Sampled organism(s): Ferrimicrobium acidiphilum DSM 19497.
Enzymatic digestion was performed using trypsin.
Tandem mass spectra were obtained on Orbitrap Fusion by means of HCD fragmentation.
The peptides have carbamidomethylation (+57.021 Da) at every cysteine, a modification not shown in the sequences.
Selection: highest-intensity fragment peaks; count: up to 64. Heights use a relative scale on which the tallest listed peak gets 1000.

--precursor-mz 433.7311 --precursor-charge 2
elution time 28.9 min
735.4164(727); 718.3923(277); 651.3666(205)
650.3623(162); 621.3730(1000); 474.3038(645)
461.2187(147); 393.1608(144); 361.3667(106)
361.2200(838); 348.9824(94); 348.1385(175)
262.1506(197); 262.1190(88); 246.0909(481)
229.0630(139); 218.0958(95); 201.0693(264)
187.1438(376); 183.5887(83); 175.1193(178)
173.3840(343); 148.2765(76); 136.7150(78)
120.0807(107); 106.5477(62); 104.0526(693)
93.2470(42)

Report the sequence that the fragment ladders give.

The uncharged mass of the precursor at m/z 433.7311 (2+) is 865.448 Da.

y series | from C-terminus | start H2O + H+ (19.018):
y1 175.1193: +156.1015 = R
y2 262.1506: +87.0313 = S
y3 361.2200: +99.0694 = V
y4 474.3038: +113.0838 = L/I
y5 621.3730: +147.0692 = F
y6 735.4164: +114.0434 = N
Last y -> MH+ (whole peptide): 131.04 = M

The b series goes from the N-terminus, and its starting value is a proton (1.007):
b2 246.0909: +245.0836 = a gap (could be M + N, in either order)
b3 393.1608: +147.0699 = F

Assigned peptide MNFLVSR, theoretical mass 865.448 Da. The masses do not tell L from I, so that choice is not read from the ladders.

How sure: 99%
Labelled peaks:
* 621.3730 = y5
* 361.2200 = y3
* 735.4164 = y6
* 104.0526 = immonium M
* 474.3038 = y4
* 246.0909 = b2
* 718.3923 = y6-NH3
* 262.1506 = y2
* 175.1193 = y1
* 393.1608 = b3
* 229.0630 = b2-NH3
* 120.0807 = immonium F
* 218.0958 = a2
* 262.1190 = internal-NF